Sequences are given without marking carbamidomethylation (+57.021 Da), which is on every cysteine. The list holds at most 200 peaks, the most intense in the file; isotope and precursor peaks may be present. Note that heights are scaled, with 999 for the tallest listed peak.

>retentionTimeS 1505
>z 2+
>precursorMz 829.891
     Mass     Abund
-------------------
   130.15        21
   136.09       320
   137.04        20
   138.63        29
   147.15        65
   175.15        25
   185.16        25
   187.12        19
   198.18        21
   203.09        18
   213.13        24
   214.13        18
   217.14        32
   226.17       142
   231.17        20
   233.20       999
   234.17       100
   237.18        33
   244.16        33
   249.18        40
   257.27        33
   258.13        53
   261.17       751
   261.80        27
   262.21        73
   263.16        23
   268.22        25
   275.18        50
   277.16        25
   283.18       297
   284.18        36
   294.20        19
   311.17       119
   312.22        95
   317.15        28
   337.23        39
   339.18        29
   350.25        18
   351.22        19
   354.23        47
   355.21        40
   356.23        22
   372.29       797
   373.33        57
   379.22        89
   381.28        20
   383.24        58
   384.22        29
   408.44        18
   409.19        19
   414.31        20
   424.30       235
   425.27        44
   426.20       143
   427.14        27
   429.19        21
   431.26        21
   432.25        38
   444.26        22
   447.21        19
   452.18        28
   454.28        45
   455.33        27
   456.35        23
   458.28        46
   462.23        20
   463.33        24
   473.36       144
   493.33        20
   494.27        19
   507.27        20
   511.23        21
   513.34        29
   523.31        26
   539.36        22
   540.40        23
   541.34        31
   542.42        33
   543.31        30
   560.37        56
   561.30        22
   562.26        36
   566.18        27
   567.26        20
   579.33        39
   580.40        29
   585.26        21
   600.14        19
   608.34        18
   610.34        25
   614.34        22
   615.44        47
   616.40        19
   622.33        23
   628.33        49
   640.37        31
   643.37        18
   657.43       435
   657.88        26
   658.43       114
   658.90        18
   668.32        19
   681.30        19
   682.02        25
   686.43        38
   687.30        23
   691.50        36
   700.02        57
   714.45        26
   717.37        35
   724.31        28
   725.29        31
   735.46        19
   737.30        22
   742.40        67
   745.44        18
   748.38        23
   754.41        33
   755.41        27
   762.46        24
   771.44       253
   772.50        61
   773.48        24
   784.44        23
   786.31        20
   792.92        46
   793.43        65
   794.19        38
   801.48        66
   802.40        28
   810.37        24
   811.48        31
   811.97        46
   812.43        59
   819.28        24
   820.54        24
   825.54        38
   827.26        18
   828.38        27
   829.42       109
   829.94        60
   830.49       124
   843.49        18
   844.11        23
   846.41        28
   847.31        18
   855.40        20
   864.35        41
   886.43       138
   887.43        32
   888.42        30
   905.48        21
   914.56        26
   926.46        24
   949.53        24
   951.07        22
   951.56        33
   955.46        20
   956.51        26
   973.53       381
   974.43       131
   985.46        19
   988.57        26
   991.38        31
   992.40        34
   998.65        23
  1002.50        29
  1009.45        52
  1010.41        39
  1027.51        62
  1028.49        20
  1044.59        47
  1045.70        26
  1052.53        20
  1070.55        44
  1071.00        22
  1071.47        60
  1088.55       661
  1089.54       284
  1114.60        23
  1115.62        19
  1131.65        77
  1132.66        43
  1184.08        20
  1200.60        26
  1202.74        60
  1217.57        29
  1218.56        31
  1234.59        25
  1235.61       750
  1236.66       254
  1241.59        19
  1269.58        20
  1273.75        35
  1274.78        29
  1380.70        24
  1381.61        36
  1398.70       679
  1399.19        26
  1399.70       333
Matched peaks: y1-NH3+ 130.15, imm Y 136.09, y1+ 147.15, a2+ 233.20, y2-H2O+ 257.27, b2+ 261.17, y2+ 275.18, y3-H2O+ 354.23, y3+ 372.29, y3+ M+1 373.33, b3+ 424.30, b3+ M+1 425.27, y4+ 473.36, y5+ 560.37, y5+ M+1 561.30, y6-NH3+ 640.37, y6+ 657.43, b5+ 686.43, y7-NH3+ 754.41, y7+ 771.44, y7+ M+1 772.50, y8+ 886.43, y8+ M+1 887.43, y9-H2O+ 955.46, y9-NH3+ 956.51, y9+ 973.53, y9+ M+1 974.43, b8+ 1002.50, y10-H2O+ 1070.55, y10+ 1088.55, y10+ M+1 1089.54, y11-H2O+ 1217.57, y11-NH3+ 1218.56, y11+ 1235.61, y11+ M+1 1236.66, y12-H2O+ 1380.70, y12-NH3+ 1381.61, y12+ 1398.70
Interpretation: FIYFDSDNPSTPQK 99%
Modified residues: none; Calculated monoisotopic mass: 1657.7624 Da; Intensity explained: 57%; Cleavages seen: 12 of 13; From protein: Uncharacterized protein (Nmar_1074, A9A4J2); Species: Nitrosopumilus maritimus; Residues whose order the peaks leave open: F1-I2

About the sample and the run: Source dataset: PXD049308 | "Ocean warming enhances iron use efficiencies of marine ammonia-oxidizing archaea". Biological source: Nitrosopumilus maritimus SCM1. Digestion enzyme: trypsin. The experiment used Orbitrap Fusion as its mass spectrometer. Fragment tolerance: 0.5 m/z.